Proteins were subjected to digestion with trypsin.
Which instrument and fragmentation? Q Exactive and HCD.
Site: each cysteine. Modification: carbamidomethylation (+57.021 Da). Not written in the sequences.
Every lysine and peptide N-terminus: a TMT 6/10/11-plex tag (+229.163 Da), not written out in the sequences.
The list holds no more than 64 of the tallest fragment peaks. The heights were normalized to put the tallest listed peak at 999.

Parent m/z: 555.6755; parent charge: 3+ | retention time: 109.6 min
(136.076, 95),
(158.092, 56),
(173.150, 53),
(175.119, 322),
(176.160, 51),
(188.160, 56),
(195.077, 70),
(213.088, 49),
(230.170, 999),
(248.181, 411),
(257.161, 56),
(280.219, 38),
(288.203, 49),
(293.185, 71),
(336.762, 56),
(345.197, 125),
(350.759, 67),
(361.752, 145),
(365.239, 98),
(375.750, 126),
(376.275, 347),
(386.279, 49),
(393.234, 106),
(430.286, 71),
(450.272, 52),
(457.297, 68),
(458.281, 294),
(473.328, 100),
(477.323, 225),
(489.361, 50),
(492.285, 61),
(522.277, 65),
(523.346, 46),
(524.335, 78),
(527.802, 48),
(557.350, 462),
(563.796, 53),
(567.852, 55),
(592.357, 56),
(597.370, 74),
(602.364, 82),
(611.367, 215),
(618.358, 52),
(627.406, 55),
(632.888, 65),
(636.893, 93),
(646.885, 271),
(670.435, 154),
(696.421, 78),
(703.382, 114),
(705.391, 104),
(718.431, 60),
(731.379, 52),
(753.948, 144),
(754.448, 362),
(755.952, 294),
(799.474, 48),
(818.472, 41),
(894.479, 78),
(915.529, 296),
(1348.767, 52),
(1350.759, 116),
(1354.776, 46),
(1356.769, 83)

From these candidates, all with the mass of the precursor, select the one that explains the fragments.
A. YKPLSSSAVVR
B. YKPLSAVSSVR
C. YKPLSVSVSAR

Answer: A
The number of matched b and y ions is 13 for A, 10 for B and 9 for C.

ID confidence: 0.99
Interpreted peaks: 136.076 -> imm. Y, 158.092 -> y1-NH3, 175.119 -> y1, 230.170 -> cleaved tag, 257.161 -> y2-NH3, 365.239 -> a1, 375.750 -> b2^2, 393.234 -> b1, 524.335 -> b5^2, 567.852 -> b6^2, 602.364 -> b7-H2O^2, 611.367 -> b7^2, 618.358 -> y6, 636.893 -> y10^2, 646.885 -> b8^2, 696.421 -> b9^2, 705.391 -> y7, 818.472 -> y8, 915.529 -> y9